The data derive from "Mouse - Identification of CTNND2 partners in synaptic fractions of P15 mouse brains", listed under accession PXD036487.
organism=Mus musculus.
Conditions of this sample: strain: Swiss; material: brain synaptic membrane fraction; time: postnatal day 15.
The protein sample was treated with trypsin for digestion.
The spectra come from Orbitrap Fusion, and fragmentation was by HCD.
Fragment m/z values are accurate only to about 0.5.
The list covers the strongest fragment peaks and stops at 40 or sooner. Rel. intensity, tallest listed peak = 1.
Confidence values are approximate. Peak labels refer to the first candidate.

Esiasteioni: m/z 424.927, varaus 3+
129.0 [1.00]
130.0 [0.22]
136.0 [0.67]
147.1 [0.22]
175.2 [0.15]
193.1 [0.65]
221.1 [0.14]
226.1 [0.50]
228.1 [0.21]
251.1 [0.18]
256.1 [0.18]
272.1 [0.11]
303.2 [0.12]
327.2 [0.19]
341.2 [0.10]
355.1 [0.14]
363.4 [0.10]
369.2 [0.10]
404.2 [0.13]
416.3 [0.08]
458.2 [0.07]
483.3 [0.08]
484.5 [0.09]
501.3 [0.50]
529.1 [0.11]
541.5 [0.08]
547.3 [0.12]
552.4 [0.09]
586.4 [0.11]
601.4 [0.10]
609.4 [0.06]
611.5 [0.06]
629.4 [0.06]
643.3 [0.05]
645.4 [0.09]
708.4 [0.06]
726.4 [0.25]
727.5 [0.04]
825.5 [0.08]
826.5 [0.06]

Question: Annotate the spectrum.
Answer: y1 +K 147.1, y3 +GV 303.2, y4 +T 404.2, y5 +P 501.3, y5^2 251.1, y6 +K 629.4, y7 +P 726.4, y8 +V 825.5, b2 +GY 221.1, b5 +VKV 547.3, y1-H2O 129.0, y2-H2O 228.1, y5-H2O 483.3, y7-H2O 708.4, a2 193.1, immonium Y 136.0, y7 13C 727.5

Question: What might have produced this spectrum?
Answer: GYVKVPKPTGVK
Certainty: almost certain

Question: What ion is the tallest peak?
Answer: For m/z 129.0, the assignment is y1-H2O: the last residue (K), charge 1+ after loss of water.

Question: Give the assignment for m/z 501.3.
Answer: m/z 501.3 is y5: the last 5 residues (PTGVK), charge 1+.

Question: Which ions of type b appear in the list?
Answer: b2 and b5.

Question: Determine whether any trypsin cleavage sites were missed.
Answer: 1 in total, after K4.